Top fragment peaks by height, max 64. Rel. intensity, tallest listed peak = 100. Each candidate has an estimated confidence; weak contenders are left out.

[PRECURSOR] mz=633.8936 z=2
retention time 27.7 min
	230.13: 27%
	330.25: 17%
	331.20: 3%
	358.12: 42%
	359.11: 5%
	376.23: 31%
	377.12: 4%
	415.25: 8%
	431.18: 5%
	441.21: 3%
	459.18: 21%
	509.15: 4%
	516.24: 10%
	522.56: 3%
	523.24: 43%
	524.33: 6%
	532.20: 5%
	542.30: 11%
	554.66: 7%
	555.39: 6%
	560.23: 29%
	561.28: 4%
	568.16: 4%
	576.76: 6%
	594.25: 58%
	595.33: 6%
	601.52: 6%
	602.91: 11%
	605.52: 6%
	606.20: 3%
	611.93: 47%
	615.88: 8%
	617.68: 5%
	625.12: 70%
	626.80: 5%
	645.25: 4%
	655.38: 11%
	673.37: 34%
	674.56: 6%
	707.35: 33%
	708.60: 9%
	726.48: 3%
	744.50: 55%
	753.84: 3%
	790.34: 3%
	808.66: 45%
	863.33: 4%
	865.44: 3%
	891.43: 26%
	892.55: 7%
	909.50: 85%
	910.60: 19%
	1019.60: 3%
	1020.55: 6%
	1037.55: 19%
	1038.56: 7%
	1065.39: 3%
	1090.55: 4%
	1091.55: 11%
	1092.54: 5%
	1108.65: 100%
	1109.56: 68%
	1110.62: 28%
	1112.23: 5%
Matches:
1) (+229.16)-QTTLAFK(+229.16) | 0.99
Modifications: a TMT 6/10/11-plex tag on the N-terminus and a TMT 6/10/11-plex tag on K7 | Mass error: -1.8 ppm | Protein match: DNA topoisomerase 2-alpha (TOP2A, P11388) | Location: 1277-1283 | Taxon: Homo sapiens | Order not shown by the fragments: none
Interpreted peaks:
m/z 909.50: y6+
m/z 625.12: p-H2O++
m/z 594.25: y3+
m/z 744.50: b5+
m/z 523.24: y2+
m/z 358.12: b1+
m/z 673.37: b4+
m/z 707.35: y4+
m/z 376.23: y1+
m/z 560.23: b3+
m/z 891.43: b6+
m/z 459.18: b2+
m/z 910.60: y6+ M+1
m/z 330.25: a1+
m/z 655.38: b4-H2O+
m/z 542.30: b3-H2O+
m/z 674.56: b4+ M+1
m/z 524.33: y2+ M+1
m/z 595.33: y3+ M+1
m/z 431.18: a2+
m/z 532.20: a3+
m/z 561.28: b3+ M+1
m/z 377.12: y1+ M+1
m/z 726.48: b5-H2O+
m/z 441.21: b2-H2O+
m/z 790.34: y5-H2O+

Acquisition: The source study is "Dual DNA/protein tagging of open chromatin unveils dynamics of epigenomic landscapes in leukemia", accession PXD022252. Sample source (organism): Homo sapiens. Sample conditions: material: nuclear lysate; extract: streptavidin enrichment of biotin-tagged chromatin proteins. Proteolytic enzyme: trypsin. Fragment spectra were generated by CID and measured on LTQ Orbitrap. Fragment m/z values are accurate only to about 0.5.